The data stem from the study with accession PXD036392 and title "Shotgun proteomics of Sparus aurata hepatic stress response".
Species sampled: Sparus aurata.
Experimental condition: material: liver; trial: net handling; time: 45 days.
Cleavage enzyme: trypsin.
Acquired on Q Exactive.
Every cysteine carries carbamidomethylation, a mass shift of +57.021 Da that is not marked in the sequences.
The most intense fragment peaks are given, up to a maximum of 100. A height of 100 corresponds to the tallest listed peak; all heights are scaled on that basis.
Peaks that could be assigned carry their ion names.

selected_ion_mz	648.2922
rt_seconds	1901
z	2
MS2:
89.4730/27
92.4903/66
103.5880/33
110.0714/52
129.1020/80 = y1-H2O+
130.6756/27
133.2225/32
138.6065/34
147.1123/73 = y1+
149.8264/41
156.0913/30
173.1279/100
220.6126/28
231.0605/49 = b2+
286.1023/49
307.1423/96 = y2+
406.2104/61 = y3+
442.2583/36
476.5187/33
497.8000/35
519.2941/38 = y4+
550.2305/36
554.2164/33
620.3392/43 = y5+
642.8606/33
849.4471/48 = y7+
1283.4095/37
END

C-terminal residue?
Lysine (K)

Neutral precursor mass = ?
It is 1294.570 Da, since (m/z − 1.00728) × 2 gives that value.

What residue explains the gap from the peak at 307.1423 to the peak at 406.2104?
Delta = 99.0681; match: valine (V) (residue mass 99.0684).

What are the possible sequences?
DDTDTQTIVCK (0.99)